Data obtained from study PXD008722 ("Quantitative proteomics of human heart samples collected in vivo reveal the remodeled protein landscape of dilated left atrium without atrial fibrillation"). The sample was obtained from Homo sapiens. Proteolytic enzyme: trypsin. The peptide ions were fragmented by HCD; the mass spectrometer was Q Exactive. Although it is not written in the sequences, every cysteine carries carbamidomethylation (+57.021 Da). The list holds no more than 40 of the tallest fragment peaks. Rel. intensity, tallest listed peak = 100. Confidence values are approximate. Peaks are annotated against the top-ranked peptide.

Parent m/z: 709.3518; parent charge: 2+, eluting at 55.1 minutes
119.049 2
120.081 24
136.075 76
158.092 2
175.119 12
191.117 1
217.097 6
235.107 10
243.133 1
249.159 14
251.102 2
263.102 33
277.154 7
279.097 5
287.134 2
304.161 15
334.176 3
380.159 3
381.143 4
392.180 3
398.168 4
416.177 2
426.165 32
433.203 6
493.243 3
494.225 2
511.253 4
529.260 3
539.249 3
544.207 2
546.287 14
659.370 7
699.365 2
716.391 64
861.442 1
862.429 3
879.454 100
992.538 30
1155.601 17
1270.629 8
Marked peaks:
* 120.081 = immonium F
* 136.075 = immonium Y
* 158.092 = y(1)-NH3
* 175.119 = y(1)
* 235.107 = a(2)
* 243.133 = internal-LE
* 249.159 = internal-YL-CO
* 251.102 = internal-DY-CO
* 263.102 = b(2)
* 277.154 = internal-YL
* 279.097 = internal-DY
* 287.134 = y(2)-NH3
* 304.161 = y(2)
* 334.176 = internal-LYG
* 392.180 = internal-DYL
* 398.168 = a(3)
* 416.177 = y(3)-NH3
* 426.165 = b(3)
* 433.203 = y(3)
* 511.253 = a(4)
* 529.260 = y(4)-NH3
* 539.249 = b(4)
* 546.287 = y(4)
* 659.370 = y(5)
* 699.365 = y(6)-NH3
* 716.391 = y(6)
* 861.442 = y(7)-H2O
* 862.429 = y(7)-NH3
* 879.454 = y(7)
* 992.538 = y(8)
* 1155.601 = y(9)
* 1270.629 = y(10)
Possible identities:
1. FDYLYGILEER (0.99)
PTMs: none; Calculated mass: 1416.6925 Da; Intensity explained: 96%; Backbone bonds with an ion: 10 of 10; Protein match: Tripartite motif-containing protein 55 (TRIM55, Q9BYV6); Position in protein: 215-225; Organism: Homo sapiens; Precursor neutral mass: 1416.689 Da; Residues the ladder does not order: none